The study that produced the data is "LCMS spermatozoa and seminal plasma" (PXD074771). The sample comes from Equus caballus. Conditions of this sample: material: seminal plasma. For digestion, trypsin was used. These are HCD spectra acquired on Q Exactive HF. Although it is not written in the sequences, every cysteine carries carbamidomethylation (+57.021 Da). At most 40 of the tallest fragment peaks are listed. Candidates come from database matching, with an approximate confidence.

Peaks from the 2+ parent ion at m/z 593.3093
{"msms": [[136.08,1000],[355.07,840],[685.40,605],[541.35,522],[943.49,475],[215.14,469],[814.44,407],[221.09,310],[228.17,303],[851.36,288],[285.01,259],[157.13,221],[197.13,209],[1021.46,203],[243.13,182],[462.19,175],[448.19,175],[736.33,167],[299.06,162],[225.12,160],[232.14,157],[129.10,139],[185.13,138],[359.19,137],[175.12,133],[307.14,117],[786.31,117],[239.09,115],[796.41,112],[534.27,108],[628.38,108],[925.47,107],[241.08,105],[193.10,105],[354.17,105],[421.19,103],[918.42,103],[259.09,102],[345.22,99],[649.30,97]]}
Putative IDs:
1. ELEEGSPVLGR: 99%
Monoisotopic mass: 1184.6037 Da
Mass error: +0.3 ppm
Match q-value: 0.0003
Protein match: Transport and Golgi organization protein 1 homolog (LOC100055507, F6SJA9)
Order taken from the database: E1-L2, P7-V8
Fragment annotation: y1 = 175.12, y2 = 232.14, y3 = 345.22, y5 = 541.35, y6 = 628.38, y7 = 685.40, y8 = 814.44, y9 = 943.49, b2 = 243.13, y9-H2O = 925.47, b2-H2O = 225.12, b3-H2O = 354.17, a2 = 215.14